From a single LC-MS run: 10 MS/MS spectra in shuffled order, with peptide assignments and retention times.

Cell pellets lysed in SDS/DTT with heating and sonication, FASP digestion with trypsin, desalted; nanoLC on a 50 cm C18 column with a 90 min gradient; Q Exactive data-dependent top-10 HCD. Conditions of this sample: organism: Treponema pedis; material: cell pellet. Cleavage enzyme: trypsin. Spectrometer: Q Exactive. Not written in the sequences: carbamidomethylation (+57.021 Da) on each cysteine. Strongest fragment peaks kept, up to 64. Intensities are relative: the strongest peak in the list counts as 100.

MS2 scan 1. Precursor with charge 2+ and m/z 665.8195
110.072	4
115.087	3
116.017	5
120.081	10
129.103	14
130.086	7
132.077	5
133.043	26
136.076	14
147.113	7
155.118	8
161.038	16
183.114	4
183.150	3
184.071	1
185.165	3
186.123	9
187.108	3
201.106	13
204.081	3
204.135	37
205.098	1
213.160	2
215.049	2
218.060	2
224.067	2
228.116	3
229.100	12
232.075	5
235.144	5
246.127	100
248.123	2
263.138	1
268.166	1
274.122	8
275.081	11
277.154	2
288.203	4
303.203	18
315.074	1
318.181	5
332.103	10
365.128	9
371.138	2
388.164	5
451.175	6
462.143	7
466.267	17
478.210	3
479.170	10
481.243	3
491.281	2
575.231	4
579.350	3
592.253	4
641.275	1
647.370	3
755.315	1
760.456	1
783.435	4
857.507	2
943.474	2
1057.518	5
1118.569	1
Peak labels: 147.113 (y1) | 204.135 (y2) | 303.203 (y3) | 466.267 (y4) | 579.350 (y5) | 783.435 (y7) | 943.474 (y8) | 1057.518 (y9) | 274.122 (b2) | 388.164 (b3) | 129.103 (y1-H2O) | 130.086 (y1-NH3) | 186.123 (y2-H2O) | 187.108 (y2-NH3) | 371.138 (b3-NH3) | 133.043 (a1) | 246.127 (a2) | 205.098 (int GF) | 218.060 (int CG) | 235.144 (int YV-CO) | 263.138 (int YV) | 275.081 (int NC) | 277.154 (int IY) | 318.181 (int GFI) | 332.103 (int NCG) | 365.128 (int CGF) | 478.210 (int CGFI) | 479.170 (int NCGF) | 481.243 (int GFIY) | 120.081 (immonium F) | 136.076 (immonium Y)
ID: CINCGFIYVGK [0.99]
RT: 44.9 min

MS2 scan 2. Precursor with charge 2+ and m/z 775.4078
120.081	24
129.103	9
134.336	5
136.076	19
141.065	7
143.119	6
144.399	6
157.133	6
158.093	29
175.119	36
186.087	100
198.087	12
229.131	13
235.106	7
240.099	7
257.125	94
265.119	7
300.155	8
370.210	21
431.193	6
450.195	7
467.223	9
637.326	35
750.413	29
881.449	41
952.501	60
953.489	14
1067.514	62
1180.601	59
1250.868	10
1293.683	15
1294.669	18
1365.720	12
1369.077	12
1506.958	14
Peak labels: 175.119 (y1) | 467.223 (y3) | 637.326 (y5) | 750.413 (y6) | 881.449 (y7) | 952.501 (y8) | 1067.514 (y9) | 1180.601 (y10) | 1293.683 (y11) | 186.087 (b2) | 257.125 (b3) | 370.210 (b4) | 450.195 (y3-NH3) | 240.099 (b3-NH3) | 158.093 (a2) | 229.131 (a3) | 300.155 (int LDA) | 431.193 (int LDAM) | 136.076 (immonium Y)
ID: NAALLDAMLGIYER [0.99]
RT: 70.6 min

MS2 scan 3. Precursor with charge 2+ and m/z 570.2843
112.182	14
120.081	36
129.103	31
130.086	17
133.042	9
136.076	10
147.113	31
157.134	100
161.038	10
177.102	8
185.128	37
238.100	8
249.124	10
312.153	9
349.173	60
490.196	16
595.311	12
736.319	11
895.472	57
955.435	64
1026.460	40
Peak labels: 147.113 (y1) | 349.173 (y3) | 595.311 (y5) | 955.435 (y9) | 1026.460 (y10) | 185.128 (b2) | 129.103 (y1-H2O) | 130.086 (y1-NH3) | 157.134 (a2) | 249.124 (int TF) | 120.081 (immonium F)
ID: IASGDTFVSDK [0.99]
RT: 28.9 min

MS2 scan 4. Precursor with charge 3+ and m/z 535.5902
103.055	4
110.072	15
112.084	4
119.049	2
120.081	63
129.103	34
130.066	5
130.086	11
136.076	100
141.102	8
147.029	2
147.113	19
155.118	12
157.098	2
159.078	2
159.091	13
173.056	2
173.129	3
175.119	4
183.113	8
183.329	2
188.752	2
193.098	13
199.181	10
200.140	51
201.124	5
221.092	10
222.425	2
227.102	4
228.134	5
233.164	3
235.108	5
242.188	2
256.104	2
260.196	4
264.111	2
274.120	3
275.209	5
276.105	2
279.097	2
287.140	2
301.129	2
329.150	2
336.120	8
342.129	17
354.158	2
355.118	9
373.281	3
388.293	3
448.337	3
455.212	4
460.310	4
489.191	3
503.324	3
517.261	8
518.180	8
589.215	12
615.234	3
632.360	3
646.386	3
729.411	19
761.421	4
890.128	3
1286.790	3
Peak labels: 147.113 (y1) | 260.196 (y2) | 373.281 (y3) | 460.310 (y4) | 646.386 (y5) | 761.421 (y6) | 355.118 (b3) | 518.180 (b4) | 589.215 (b5) | 129.103 (y1-H2O) | 130.086 (y1-NH3) | 242.188 (y2-H2O) | 110.072 (immonium H) | 136.076 (immonium Y) | 159.091 (immonium W)
ID: GCHYAPSADWSLLK [0.99]
RT: 45.4 min

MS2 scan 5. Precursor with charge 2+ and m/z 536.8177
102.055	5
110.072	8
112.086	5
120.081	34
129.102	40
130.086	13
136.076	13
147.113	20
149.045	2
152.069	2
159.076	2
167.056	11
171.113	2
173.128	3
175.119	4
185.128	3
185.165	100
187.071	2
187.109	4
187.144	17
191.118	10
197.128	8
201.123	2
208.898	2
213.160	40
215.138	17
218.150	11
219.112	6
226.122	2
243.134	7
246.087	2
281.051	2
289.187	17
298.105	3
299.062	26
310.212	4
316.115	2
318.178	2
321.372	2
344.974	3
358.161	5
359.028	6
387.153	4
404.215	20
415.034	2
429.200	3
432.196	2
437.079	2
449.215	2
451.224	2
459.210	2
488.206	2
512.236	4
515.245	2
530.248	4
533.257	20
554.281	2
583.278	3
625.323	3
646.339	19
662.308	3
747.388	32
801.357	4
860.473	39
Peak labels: 147.113 (y1) | 218.150 (y2) | 289.187 (y3) | 404.215 (y4) | 533.257 (y5) | 646.339 (y6) | 747.388 (y7) | 860.473 (y8) | 213.160 (b2) | 129.102 (y1-H2O) | 130.086 (y1-NH3) | 201.123 (y2-NH3) | 515.245 (y5-H2O) | 185.165 (a2) | 159.076 (int DA-CO) | 187.071 (int DA) | 187.144 (int LT-CO) | 197.128 (int LT-H2O) | 215.138 (int LT) | 243.134 (int IE) | 298.105 (int EDA-H2O) | 316.115 (int EDA) | 358.161 (int IED) | 387.153 (int EDAA) | 429.200 (int IEDA) | 459.210 (int TIED) | 102.055 (immonium E)
ID: LVLTIEDAAK [0.99]
RT: 42.7 min

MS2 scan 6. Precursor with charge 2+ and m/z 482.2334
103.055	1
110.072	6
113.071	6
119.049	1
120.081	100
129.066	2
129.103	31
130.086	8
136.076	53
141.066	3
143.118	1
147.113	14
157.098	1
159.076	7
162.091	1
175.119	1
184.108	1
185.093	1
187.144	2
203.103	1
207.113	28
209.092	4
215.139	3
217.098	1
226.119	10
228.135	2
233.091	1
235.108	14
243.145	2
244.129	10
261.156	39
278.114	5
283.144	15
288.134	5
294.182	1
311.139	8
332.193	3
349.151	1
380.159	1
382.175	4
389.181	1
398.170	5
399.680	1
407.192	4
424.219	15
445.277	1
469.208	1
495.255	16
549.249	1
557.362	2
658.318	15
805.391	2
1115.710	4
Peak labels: 147.113 (y1) | 261.156 (y2) | 424.219 (y3) | 495.255 (y4) | 658.318 (y5) | 805.391 (y6) | 159.076 (b2) | 469.208 (b4) | 129.103 (y1-H2O) | 130.086 (y1-NH3) | 243.145 (y2-H2O) | 244.129 (y2-NH3) | 407.192 (y3-NH3) | 141.066 (b2-H2O) | 288.134 (b3-H2O) | 207.113 (int SF-CO) | 217.098 (int SF-H2O) | 235.108 (int SF) | 278.114 (int YN) | 283.144 (int FY-CO) | 311.139 (int FY) | 349.151 (int AYN) | 380.159 (int SFY-H2O) | 382.175 (int FYA) | 398.170 (int SFY) | 120.081 (immonium F) | 136.076 (immonium Y)
ID: ASFYAYNK [0.99]
RT: 28.7 min

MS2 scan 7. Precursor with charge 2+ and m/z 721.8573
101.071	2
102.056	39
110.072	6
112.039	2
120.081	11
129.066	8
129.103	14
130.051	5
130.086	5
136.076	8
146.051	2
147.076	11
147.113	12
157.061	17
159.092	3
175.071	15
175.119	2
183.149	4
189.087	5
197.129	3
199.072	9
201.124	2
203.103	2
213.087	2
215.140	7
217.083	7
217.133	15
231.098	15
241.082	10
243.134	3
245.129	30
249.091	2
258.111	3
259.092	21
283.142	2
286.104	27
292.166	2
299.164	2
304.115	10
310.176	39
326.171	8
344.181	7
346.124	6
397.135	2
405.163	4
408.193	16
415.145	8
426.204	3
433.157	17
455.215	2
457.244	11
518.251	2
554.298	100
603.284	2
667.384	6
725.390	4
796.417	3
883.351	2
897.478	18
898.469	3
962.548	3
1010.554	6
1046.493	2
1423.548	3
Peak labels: 147.113 (y1) | 310.176 (y2) | 457.244 (y3) | 554.298 (y4) | 667.384 (y5) | 796.417 (y6) | 897.478 (y7) | 1010.554 (y8) | 175.071 (b2) | 304.115 (b3) | 433.157 (b4) | 129.103 (y1-H2O) | 130.086 (y1-NH3) | 292.166 (y2-H2O) | 157.061 (b2-H2O) | 286.104 (b3-H2O) | 415.145 (b4-H2O) | 147.076 (a2) | 405.163 (a4) | 189.087 (int SE-CO) | 197.129 (int IT-H2O) | 199.072 (int SE-H2O) | 203.103 (int TE-CO) | 213.087 (int TE-H2O) | 215.140 (int IT) | 217.083 (int SE) | 217.133 (int PF-CO) | 231.098 (int TE) | 241.082 (int EE-H2O) | 243.134 (int EI) | 245.129 (int PF) | 259.092 (int EE) | 326.171 (int EIT-H2O) | 344.181 (int EIT) | 346.124 (int SEE) | 408.193 (int PFY) | 102.056 (immonium E) | 120.081 (immonium F) | 136.076 (immonium Y)
ID: SSEEITEIPFYK [0.99]
RT: 50.4 min

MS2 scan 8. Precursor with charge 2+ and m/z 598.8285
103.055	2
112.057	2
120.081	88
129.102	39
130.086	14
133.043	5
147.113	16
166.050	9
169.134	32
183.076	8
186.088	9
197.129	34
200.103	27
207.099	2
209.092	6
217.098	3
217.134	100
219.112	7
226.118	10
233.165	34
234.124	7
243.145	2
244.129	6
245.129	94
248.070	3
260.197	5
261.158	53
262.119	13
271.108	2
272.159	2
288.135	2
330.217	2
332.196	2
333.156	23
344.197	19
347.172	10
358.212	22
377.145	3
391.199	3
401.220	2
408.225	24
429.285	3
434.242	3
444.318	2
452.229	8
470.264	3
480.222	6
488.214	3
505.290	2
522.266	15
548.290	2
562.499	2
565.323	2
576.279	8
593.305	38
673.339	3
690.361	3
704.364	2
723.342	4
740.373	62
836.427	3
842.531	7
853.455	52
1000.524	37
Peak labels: 147.113 (y1) | 261.158 (y2) | 408.225 (y3) | 522.266 (y4) | 593.305 (y5) | 740.373 (y6) | 853.455 (y7) | 1000.524 (y8) | 197.129 (b2) | 344.197 (b3) | 129.102 (y1-H2O) | 130.086 (y1-NH3) | 243.145 (y2-H2O) | 244.129 (y2-NH3) | 391.199 (y3-NH3) | 576.279 (y5-NH3) | 723.342 (y6-NH3) | 836.427 (y7-NH3) | 169.134 (a2) | 186.088 (int AN) | 217.134 (int PF-CO) | 219.112 (int FA) | 234.124 (int NF-CO) | 245.129 (int PF) | 262.119 (int NF) | 332.196 (int IFA) | 333.156 (int FAN) | 358.212 (int PFI) | 480.222 (int FANF) | 690.361 (int PFIFAN) | 120.081 (immonium F)
ID: VPFIFANFNK [0.99]
RT: 59.2 min

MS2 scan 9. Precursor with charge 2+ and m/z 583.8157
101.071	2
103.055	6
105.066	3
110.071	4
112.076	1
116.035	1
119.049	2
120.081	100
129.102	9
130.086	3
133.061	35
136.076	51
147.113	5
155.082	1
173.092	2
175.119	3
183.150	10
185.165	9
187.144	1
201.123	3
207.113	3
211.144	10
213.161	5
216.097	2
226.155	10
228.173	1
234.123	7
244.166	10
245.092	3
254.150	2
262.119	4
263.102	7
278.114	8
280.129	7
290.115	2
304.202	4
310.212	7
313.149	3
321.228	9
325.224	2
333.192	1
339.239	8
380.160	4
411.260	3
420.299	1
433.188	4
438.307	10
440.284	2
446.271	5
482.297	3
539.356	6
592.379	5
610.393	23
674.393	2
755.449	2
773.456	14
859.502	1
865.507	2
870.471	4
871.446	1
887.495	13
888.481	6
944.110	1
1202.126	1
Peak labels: 133.061 (y1) | 280.129 (y2) | 226.155 (b2) | 339.239 (b3) | 438.307 (b4) | 539.356 (b5) | 610.393 (b6) | 773.456 (b7) | 887.495 (b8) | 116.035 (y1-NH3) | 262.119 (y2-H2O) | 263.102 (y2-NH3) | 321.228 (b3-H2O) | 420.299 (b4-H2O) | 592.379 (b6-H2O) | 755.449 (b7-H2O) | 870.471 (b8-NH3) | 859.502 (a8) | 155.082 (int TA-H2O) | 173.092 (int TA) | 183.150 (int PI-CO) | 185.165 (int IV-CO) | 201.123 (int VT) | 211.144 (int PI) | 213.161 (int IV) | 278.114 (int YN) | 310.212 (int PIV) | 411.260 (int PIVT) | 482.297 (int PIVTA) | 120.081 (immonium F) | 136.076 (immonium Y)
ID: KPIVTAYNFN [0.99]
RT: 41.6 min

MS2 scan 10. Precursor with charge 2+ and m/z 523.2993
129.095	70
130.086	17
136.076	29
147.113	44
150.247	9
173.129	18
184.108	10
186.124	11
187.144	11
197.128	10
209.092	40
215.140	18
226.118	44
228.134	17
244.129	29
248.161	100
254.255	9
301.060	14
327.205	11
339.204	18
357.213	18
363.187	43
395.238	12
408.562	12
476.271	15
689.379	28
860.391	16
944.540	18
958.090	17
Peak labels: 147.113 (y1) | 248.161 (y2) | 363.187 (y3) | 476.271 (y4) | 689.379 (y6) | 244.129 (b2) | 357.213 (b3) | 130.086 (y1-NH3) | 226.118 (b2-H2O) | 339.204 (b3-H2O) | 228.134 (int IN) | 327.205 (int INV)
ID: DKINVLDTK [0.99]
RT: 28.2 min